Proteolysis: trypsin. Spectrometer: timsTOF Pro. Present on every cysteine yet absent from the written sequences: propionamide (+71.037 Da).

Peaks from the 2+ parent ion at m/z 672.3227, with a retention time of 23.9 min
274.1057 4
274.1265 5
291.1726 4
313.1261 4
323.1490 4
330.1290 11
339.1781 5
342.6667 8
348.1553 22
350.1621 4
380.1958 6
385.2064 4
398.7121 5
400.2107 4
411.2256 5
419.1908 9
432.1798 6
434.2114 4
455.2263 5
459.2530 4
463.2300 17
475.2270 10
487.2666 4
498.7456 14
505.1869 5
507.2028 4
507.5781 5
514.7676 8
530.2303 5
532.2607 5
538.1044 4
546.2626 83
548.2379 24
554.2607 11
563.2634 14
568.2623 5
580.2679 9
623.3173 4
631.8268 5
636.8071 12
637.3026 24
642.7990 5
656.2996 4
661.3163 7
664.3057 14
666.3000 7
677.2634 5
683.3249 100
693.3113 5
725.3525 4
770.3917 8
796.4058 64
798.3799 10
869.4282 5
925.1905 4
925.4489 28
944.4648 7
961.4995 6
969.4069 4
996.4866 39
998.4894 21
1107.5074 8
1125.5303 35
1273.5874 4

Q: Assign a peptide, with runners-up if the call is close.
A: AFEAELHANADR, 99%

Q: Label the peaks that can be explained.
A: int. HAN at 323.1490; int. EAE at 330.1290; b3 at 348.1553; int. ELH at 380.1958; y7^2 at 398.7121; b4 at 419.1908; y8^2 at 463.2300; y4 at 475.2270; y9^2 at 498.7456; b5-H2O at 530.2303; y5 at 546.2626; b5 at 548.2379; y10-H2O^2 at 554.2607; y10^2 at 563.2634; y11^2 at 636.8071; b6 at 661.3163; y6-NH3 at 666.3000; y6 at 683.3249; y7 at 796.4058; b7 at 798.3799; b8 at 869.4282; y8 at 925.4489; y9 at 996.4866; y10-H2O at 1107.5074; y10 at 1125.5303

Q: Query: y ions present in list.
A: y4, y5, y6, y7, y8, y9, y10 and y11.

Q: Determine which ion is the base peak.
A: Ion: y6. m/z: 683.3249. Corresponds to the last 6 residues (HANADR), charge 1+.